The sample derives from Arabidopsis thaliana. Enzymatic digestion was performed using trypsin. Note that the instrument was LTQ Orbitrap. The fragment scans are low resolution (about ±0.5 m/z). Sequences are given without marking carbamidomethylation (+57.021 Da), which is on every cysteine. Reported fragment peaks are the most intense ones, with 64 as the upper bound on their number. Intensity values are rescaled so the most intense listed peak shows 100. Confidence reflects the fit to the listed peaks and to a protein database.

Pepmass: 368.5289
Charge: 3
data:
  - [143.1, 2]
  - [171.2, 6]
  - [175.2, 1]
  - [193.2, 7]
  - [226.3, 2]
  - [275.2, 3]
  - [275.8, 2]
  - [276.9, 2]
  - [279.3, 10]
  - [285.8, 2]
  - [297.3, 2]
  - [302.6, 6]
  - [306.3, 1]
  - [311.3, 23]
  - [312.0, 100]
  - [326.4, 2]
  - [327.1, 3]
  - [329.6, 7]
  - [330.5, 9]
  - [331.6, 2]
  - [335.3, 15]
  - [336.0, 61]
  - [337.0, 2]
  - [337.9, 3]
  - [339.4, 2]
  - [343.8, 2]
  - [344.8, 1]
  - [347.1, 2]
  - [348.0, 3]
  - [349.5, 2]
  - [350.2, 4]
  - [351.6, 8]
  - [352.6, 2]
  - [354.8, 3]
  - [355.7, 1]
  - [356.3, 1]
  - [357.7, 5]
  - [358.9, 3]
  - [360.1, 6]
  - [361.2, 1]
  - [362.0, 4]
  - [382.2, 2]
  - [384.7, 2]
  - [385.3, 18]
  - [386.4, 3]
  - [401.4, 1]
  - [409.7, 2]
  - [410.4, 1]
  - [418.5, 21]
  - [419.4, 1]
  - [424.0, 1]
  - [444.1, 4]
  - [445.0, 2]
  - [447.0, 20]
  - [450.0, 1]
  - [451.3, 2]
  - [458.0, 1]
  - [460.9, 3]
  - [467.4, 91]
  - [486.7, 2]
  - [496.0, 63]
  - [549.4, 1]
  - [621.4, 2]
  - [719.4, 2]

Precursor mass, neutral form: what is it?
1102.565 Da, i.e. (m/z − 1.00728) × 3.

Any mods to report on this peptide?
Yes. Mods: phosphorylation on S6.

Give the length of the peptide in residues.
9 residues.

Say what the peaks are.
385.3 [y3 +PIR], 354.8 [y5^2+ +RS[Phospho]], 467.4 [y7^2+ +PQ], 312.0 [y7^3+], 496.0 [y8^2+ +G], 171.2 [b2 +LG], 447.0 [y8-H3PO4^2+], 311.3 [b6-H3PO4^2+], 351.6 [b6-H2O^2+ or b6-NH3^2+], 418.5 [y7-H3PO4^2+ or y6^2+], 336.0 [precursor-H3PO4^3+], 386.4 [y3 iso1]

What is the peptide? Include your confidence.
LGPQRS[Phospho]PIR 99%

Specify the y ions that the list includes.
y3, y5, y7 and y8.

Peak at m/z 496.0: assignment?
The annotation at m/z 496.0 is y8^2+, which stands for the last 8 residues (GPQRSPIR), charge 2+.

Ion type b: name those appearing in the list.
b2.